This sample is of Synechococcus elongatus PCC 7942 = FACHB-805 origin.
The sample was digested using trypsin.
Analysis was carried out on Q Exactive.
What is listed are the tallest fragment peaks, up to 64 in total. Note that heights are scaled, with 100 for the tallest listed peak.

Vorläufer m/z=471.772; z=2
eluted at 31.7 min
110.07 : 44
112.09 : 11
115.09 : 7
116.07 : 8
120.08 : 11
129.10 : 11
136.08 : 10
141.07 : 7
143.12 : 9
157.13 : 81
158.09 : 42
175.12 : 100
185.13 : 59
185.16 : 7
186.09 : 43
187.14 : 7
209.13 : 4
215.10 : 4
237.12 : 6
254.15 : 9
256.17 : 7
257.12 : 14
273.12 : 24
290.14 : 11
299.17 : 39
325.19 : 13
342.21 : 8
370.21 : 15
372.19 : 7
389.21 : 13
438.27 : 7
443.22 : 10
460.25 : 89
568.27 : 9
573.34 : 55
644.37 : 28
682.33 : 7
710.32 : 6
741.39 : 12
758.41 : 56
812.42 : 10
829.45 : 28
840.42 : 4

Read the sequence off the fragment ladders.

The precursor at m/z 471.772 with charge 2+ has a neutral mass of 941.529 Da.

The y series is read from the C-terminus and starts from water plus a proton (19.018):
y1 175.12: +156.10 = R
y2 290.14: +115.02 = D
y3 389.21: +99.07 = V
y4 460.25: +71.04 = A
y5 573.34: +113.09 = L/I
y6 644.37: +71.03 = A
y7 758.41: +114.04 = N
y8 829.45: +71.04 = A
Spacing between the final y ion and MH+: 113.09 = L/I

b series | from N-terminus | start H+ (1.007):
b2 185.13: +184.12 = a gap consistent with A + L/I
b3 299.17: +114.04 = N
b4 370.21: +71.04 = A

Peptide: LANAIAVDR | calculated mass: 941.529 Da. Note that the steps do not separate L from I.

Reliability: 99%
Ion assignments:
175.12 y1 +R
290.14 y2 +D
389.21 y3 +V
460.25 y4 +A
573.34 y5 +I
644.37 y6 +A
758.41 y7 +N
829.45 y8 +A
185.13 b2 +LA
299.17 b3 +N
370.21 b4 +A
158.09 y1-17
273.12 y2-17
372.19 y3-17
443.22 y4-17
741.39 y7-17
812.42 y8-17
157.13 a2
342.21 a4
186.09 internal-AN
215.10 internal-VD
256.17 internal-AIA
257.12 internal-ANA
112.09 imm(R-17)